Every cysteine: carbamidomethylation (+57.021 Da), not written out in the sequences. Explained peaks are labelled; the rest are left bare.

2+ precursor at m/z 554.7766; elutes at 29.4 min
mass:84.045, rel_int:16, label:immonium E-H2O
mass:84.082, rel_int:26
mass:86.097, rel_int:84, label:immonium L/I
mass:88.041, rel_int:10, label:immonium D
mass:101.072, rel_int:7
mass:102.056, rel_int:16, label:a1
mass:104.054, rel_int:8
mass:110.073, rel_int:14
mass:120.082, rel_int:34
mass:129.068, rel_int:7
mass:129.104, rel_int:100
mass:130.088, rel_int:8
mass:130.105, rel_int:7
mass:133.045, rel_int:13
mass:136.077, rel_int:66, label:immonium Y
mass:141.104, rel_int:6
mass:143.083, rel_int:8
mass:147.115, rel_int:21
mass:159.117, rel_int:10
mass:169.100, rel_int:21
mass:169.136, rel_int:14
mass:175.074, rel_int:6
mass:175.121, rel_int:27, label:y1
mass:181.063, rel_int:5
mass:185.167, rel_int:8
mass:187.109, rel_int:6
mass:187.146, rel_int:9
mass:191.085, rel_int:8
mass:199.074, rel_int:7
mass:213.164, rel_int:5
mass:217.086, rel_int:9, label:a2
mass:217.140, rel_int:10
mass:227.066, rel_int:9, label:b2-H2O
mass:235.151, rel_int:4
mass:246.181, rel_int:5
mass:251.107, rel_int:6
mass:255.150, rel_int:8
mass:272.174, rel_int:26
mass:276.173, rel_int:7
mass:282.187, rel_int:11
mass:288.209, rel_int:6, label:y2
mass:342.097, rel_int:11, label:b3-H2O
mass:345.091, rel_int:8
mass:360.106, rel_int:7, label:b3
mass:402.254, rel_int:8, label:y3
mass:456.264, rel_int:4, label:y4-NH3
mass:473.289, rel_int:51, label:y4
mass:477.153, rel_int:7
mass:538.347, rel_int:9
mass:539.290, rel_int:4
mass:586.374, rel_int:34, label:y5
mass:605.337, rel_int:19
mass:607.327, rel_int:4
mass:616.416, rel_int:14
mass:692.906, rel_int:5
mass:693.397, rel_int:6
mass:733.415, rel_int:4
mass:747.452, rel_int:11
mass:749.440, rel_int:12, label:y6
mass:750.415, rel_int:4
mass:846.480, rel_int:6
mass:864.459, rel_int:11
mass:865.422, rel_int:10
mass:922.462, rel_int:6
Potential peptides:
#1 EDDYIANLR [0.99]
Molecular formula: C47H73N13O18 | Monoisotopic mass: 1107.5197 Da | Intensity explained: 40% | Bonds covered: 6 of 8 | Protein's organism: Homo sapiens | Order taken from the database: E1-D3

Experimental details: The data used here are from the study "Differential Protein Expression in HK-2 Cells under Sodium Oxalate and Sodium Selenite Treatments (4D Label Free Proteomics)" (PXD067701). The sample under study is from Homo sapiens. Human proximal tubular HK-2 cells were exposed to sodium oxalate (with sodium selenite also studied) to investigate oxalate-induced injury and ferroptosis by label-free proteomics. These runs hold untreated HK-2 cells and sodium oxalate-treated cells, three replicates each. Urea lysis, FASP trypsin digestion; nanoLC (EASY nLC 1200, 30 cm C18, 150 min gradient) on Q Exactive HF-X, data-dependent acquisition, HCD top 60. Conditions of this sample: strain: HK-2; material: cells. Proteolytic enzyme: trypsin. MS2 fragmentation method: HCD.